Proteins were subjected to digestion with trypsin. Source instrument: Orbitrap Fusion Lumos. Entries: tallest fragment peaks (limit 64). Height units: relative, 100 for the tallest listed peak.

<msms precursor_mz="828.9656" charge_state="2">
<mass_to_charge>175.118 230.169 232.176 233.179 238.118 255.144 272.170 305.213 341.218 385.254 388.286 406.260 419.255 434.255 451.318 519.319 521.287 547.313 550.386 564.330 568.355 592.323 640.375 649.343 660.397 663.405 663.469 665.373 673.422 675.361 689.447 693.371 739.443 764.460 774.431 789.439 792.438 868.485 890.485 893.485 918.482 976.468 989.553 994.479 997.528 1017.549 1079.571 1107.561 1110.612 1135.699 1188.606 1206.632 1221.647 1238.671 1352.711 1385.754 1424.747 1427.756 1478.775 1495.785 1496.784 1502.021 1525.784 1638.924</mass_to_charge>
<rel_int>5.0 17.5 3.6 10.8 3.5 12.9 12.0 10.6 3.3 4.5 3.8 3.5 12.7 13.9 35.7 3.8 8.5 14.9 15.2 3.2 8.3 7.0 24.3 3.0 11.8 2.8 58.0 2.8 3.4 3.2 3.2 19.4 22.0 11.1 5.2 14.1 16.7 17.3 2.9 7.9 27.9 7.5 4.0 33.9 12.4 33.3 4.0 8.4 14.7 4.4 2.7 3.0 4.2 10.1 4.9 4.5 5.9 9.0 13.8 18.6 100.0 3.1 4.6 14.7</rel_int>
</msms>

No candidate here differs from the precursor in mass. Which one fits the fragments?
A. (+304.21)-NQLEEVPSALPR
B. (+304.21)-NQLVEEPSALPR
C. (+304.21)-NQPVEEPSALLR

A.

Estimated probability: 99%
What each peak is:
- b6, 1017.549
- b5, 918.482
- y6, 640.375
- y7, 739.443
- y8, 868.485
- b2, 547.313
- y10, 1110.612
- b4, 789.439
- y2-NH3, 255.144
- b1, 419.255
- y9, 997.528
- y2, 272.170
- b3, 660.397
- cleaved tag, 305.213
- y11, 1238.671
- y1, 175.118
- b10, 1385.754
- y3, 385.254
- y11-NH3, 1221.647
- a6, 989.553
- a2, 519.319
- a5, 890.485